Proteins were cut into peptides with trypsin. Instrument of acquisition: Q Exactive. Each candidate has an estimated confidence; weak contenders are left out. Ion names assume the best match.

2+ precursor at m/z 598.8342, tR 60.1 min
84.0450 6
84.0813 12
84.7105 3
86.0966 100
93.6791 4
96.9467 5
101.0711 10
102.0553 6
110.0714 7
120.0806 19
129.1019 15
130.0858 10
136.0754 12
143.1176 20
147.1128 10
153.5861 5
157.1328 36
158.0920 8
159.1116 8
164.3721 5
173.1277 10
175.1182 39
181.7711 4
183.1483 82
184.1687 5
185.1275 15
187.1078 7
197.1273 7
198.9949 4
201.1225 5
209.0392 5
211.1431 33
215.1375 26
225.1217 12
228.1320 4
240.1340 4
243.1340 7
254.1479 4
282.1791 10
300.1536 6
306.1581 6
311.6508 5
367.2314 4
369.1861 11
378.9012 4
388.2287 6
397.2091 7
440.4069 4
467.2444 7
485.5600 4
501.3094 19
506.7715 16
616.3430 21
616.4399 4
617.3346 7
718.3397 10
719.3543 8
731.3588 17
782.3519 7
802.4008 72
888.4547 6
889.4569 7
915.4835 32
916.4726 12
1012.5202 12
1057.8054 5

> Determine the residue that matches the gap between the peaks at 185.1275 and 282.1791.
The gap is 97.0516, which matches proline (P), residue mass 97.0528.

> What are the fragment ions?
175.1182	y1 +R
388.2287	y4 +AAA
501.3094	y5 +L
616.3430	y6 +D
731.3588	y7 +D
802.4008	y8 +A
915.4835	y9 +L
506.7715	y10²⁺ +P
185.1275	b2 +AL
282.1791	b3 +P
158.0920	y1-NH3
157.1328	a2
183.1483	int LP-CO
211.1431	int LP
300.1536	int LAD
397.2091	int PLAD
86.0966	imm L/I

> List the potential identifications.
1) ALPLADDLAAAR (confidence 0.99)

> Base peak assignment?
What appears at m/z 86.0966 is imm L/I, namely the immonium ion of leucine or isoleucine.

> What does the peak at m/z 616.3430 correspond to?
That's y6 at m/z 616.3430, in other words the last 6 residues (DLAAAR), charge 1+.